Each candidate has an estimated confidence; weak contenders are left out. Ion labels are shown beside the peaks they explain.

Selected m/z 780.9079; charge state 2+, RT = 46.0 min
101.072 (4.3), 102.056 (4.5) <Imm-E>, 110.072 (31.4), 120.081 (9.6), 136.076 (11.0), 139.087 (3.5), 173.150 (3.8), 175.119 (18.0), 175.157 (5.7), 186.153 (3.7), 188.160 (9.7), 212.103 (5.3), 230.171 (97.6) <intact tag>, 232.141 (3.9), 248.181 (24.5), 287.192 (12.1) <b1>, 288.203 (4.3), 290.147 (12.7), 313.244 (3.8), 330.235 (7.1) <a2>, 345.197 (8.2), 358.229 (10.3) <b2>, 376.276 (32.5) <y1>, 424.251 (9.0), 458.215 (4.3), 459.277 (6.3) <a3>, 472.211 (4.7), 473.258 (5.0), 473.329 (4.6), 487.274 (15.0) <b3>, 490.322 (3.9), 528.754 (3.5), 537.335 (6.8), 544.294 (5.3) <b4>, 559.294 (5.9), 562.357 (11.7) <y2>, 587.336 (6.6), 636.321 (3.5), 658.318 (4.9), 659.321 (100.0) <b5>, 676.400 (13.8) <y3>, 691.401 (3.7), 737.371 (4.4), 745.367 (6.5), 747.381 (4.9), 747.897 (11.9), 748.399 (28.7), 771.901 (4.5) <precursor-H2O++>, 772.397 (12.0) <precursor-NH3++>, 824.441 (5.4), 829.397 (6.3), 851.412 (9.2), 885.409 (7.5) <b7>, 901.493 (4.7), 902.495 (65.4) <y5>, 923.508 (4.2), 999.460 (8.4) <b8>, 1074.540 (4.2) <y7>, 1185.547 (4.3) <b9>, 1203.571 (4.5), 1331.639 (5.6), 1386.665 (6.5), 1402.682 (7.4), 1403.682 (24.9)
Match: (tmt)-GAEGDPENWK(tmt) - high
Modified residues: a TMT 6/10/11-plex tag on the N-terminus and a TMT 6/10/11-plex tag on K10 | Formula: C63[13C]8H107N15[15N]2O22 | Precursor mass error: +1.7 ppm | Bond coverage: 8 of 9 | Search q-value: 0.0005 | Neutral mass: 1559.801 Da | Termini: one end was not made by the enzyme | Residues whose order the peaks leave open: P6-E7

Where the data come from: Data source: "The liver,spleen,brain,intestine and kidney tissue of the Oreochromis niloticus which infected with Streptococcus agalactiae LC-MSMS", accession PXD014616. Organism: Oreochromis niloticus niloticus. Sample details: fraction: 5. Proteolytic enzyme: trypsin. Which instrument and fragmentation? Q Exactive and HCD.